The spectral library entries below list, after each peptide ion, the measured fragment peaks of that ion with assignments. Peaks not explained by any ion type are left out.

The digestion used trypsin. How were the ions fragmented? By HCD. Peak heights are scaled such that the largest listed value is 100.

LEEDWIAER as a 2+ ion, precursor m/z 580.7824
moz: 84.045 height: 17.0 ann: immonium E-H2O
moz: 86.097 height: 100.0 ann: immonium L/I
moz: 88.040 height: 2.4 ann: immonium D
moz: 102.055 height: 16.8 ann: immonium E
moz: 112.087 height: 8.3 ann: immonium R-NH3
moz: 158.092 height: 13.0 ann: y1-NH3
moz: 159.092 height: 21.3 ann: immonium W
moz: 173.092 height: 2.7 ann: internal AE-CO
moz: 175.119 height: 43.5 ann: y1
moz: 201.087 height: 2.5 ann: internal AE
moz: 215.139 height: 21.3 ann: a2
moz: 243.134 height: 7.6 ann: b2
moz: 245.078 height: 2.3 ann: internal ED
moz: 287.137 height: 2.6 ann: y2-NH3
moz: 302.116 height: 4.3 ann: internal DW
moz: 304.162 height: 2.3 ann: y2
moz: 358.173 height: 2.6 ann: y3-NH3
moz: 374.118 height: 2.2 ann: internal EED
moz: 375.198 height: 5.8 ann: y3
moz: 431.156 height: 2.2 ann: internal EDW
moz: 488.279 height: 5.3 ann: y4
moz: 674.361 height: 10.0 ann: y5
moz: 789.386 height: 2.4 ann: y6
moz: 918.426 height: 2.9 ann: y7
How sure: confident, 99%

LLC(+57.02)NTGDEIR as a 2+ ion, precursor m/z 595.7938
moz: 84.045 height: 19.4 ann: immonium E-H2O
moz: 86.097 height: 100.0 ann: immonium L/I
moz: 87.056 height: 3.2 ann: immonium N
moz: 102.055 height: 20.0 ann: immonium E
moz: 112.087 height: 3.8 ann: immonium R-NH3
moz: 133.043 height: 6.9 ann: immonium C(cam)
moz: 158.092 height: 5.4 ann: y1-NH3
moz: 175.119 height: 28.9 ann: y1
moz: 199.180 height: 10.6 ann: a2
moz: 288.203 height: 7.6 ann: y2
moz: 417.245 height: 3.4 ann: y3
moz: 804.382 height: 3.7 ann: y7
moz: 964.418 height: 5.1 ann: y8
How sure: confident, 98%